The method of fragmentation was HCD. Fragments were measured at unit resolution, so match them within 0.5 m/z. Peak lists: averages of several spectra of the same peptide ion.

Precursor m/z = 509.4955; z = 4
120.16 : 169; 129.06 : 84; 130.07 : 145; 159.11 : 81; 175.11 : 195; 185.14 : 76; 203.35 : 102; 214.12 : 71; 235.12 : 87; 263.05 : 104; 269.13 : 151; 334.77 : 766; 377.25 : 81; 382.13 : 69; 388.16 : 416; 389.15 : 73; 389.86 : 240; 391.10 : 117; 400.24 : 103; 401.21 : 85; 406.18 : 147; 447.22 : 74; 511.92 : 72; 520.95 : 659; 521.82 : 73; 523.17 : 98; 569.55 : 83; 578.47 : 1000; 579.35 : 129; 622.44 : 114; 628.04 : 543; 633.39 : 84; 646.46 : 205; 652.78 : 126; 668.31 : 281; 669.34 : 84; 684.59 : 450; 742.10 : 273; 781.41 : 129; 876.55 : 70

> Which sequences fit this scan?
HMHFDLVDFDRVNSFR
Confidence: near certain
Other contenders: nothing close

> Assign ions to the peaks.
120.16 -> imm F, 175.11 -> y1, 269.13 -> b2, 334.77 -> b5^2+, 388.16 -> b3-H2O, 389.15 -> b3-H2O 13C, 389.86 -> y6^2+, 406.18 -> b3, 447.22 -> y7^2+, 511.92 -> y8-H2O^2+, 520.95 -> y8^2+, 523.17 -> y4, 578.47 -> y9^2+, 622.44 -> y5, 628.04 -> y10^2+, 633.39 -> y15^3+, 668.31 -> b5, 669.34 -> b5 13C, 684.59 -> y11^2+, 742.10 -> y12^2+, 781.41 -> b6, 876.55 -> y7-NH3

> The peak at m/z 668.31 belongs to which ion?
The peak at m/z 668.31 belongs to b5, i.e. the first 5 residues (HMHFD), charge 1+.

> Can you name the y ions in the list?
y1, y4, y5, y6, y7, y8, y9, y10, y11, y12 and y15.

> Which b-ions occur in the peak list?
b2, b3, b5 and b6.